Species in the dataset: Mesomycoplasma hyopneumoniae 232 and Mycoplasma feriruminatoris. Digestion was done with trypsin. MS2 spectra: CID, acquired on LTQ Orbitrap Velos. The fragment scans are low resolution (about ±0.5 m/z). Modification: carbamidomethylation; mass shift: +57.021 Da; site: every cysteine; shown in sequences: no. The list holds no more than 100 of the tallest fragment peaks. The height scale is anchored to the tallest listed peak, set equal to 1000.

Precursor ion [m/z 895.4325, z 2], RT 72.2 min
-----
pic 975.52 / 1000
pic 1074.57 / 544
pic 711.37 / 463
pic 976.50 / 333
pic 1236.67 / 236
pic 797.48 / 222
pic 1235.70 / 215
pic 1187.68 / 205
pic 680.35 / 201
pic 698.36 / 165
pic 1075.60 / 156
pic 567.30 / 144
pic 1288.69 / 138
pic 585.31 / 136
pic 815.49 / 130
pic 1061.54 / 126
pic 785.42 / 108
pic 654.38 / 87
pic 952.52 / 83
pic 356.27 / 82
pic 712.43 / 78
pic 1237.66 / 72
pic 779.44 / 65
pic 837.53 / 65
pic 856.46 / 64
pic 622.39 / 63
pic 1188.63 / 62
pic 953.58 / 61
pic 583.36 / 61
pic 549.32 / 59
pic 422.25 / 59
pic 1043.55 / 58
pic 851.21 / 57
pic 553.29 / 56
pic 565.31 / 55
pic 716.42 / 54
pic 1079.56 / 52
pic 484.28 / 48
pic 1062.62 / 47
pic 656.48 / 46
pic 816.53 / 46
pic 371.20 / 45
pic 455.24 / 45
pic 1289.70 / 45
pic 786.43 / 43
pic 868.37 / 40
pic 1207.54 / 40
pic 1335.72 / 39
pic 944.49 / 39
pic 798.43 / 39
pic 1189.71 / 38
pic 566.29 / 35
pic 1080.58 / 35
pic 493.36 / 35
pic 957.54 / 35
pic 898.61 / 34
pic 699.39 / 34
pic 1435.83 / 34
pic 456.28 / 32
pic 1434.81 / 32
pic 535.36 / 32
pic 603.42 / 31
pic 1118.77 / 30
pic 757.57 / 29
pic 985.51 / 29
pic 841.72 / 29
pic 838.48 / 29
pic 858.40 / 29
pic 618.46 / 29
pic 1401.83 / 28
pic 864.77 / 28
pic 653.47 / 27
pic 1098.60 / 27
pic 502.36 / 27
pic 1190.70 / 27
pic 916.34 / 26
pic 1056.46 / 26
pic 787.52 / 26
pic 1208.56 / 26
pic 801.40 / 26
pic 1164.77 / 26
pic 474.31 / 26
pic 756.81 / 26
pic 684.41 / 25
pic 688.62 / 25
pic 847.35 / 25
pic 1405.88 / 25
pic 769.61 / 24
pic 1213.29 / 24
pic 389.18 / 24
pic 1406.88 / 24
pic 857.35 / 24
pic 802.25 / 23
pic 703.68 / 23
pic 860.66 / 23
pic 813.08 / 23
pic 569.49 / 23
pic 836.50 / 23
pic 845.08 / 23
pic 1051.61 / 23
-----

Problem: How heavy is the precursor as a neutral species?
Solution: 1788.850 Da, where the mass equals 2 times (m/z − 1.00728).

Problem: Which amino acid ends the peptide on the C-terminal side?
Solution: Residue: alanine (A).

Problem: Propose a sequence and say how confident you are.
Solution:
#1 EGSDLTLVTYGAQVHEA [99%]

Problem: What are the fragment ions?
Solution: 356.27: y3; 371.20: b4-H2O; 389.18: b4; 455.24: y4; 474.31: a5; 484.28: b5-H2O; 502.36: b5; 565.31: y5-H2O; 583.36: y5; 585.31: b6-H2O; 603.42: b6; 654.38: y6; 698.36: b7-H2O; 711.37: y7; 712.43: y7+i; 716.42: b7; 797.48: b8-H2O; 798.43: b8-H2O+i; 815.49: b8; 816.53: b8+i; 856.46: y8-H2O; 898.61: b9-H2O; 957.54: y9-H2O; 975.52: y9; 976.50: y9+i; 1051.61: a10; 1061.54: b10-H2O; 1062.62: b10-H2O+i; 1074.57: y10; 1075.60: y10+i; 1079.56: b10; 1080.58: b10+i; 1187.68: y11; 1188.63: y11+i; 1288.69: y12; 1289.70: y12+i; 1335.72: b13; 1401.83: y13; 1434.81: b14; 1435.83: b14+i

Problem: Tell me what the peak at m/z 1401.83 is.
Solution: m/z 1401.83 represents y13, namely the last 13 residues (LTLVTYGAQVHEA), charge 1+.